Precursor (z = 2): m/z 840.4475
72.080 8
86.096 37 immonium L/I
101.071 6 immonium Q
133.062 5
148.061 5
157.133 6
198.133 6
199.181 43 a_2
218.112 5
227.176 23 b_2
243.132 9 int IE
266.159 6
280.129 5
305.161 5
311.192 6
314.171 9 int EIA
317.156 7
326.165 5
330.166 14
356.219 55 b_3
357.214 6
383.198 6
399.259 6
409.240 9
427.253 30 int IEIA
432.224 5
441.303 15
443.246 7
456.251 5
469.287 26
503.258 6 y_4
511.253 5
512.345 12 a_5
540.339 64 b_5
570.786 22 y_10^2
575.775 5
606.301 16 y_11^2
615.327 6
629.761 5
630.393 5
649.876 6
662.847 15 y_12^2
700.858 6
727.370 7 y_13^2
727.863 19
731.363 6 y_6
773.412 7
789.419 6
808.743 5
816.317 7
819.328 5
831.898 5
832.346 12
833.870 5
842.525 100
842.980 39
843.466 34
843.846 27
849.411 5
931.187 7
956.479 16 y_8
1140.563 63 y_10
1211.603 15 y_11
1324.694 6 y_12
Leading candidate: LIEIAPSPQLDEAQR (prob. 0.99)
Formula: C73H122N20O25 | Error: -5.1 ppm | Share of listed intensity explained: 48% | Backbone bonds with an ion: 7 of 14 | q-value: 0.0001 | From protein: Biotin carboxylase (accC, G4SUW1) | Residues: 237-251 | Measured neutral mass: 1678.880 Da

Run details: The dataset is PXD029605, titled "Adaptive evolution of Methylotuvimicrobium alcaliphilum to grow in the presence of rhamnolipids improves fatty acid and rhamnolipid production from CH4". Derived from Methylotuvimicrobium alcaliphilum 20Z. The study asks how a Methylotuvimicrobium alcaliphilum strain adapted by laboratory evolution to tolerate rhamnolipids differs from its parent when grown on methane without rhamnolipids. The wild-type and adapted (DASS) strains were grown in triplicate in Pi medium under methane–air, and cells were harvested at 24 and 48 h for whole-proteome analysis. Proteomic results were combined with metabolite and fatty acid measurements. The digestion used trypsin. Data were collected on 6550 iFunnel Q-TOF LC/MS.